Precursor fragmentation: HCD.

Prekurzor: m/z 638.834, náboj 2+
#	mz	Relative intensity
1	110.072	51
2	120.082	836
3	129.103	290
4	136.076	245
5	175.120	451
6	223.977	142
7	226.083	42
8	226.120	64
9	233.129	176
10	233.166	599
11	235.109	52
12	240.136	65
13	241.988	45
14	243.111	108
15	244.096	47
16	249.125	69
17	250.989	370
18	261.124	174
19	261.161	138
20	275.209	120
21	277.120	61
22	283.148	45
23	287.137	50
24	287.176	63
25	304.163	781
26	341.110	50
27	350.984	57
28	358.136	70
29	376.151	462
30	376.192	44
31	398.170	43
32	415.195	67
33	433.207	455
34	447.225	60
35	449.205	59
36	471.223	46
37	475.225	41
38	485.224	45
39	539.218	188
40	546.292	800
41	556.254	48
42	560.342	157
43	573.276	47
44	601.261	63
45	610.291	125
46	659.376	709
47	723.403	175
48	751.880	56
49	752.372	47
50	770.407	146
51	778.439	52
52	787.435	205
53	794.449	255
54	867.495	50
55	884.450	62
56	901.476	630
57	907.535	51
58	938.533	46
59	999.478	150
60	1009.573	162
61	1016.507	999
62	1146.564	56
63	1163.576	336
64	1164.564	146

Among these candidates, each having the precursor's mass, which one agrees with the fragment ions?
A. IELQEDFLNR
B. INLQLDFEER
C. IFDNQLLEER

Answer: C
The b and y ion matches total 2 for A, 4 for B and 11 for C.

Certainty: firm, 99%
Peak labels:
* 175.120 = y1
* 304.163 = y2
* 433.207 = y3
* 546.292 = y4
* 659.376 = y5
* 787.435 = y6
* 901.476 = y7
* 1016.507 = y8
* 1163.576 = y9
* 261.161 = b2
* 376.192 = b3
* 287.137 = y2-NH3
* 415.195 = y3-H2O
* 770.407 = y6-NH3
* 884.450 = y7-NH3
* 999.478 = y8-NH3
* 601.261 = b5-NH3
* 233.166 = a2
* 243.111 = int. NQ
* 358.136 = int. DNQ
* 471.223 = int. DNQL
* 120.082 = imm(F)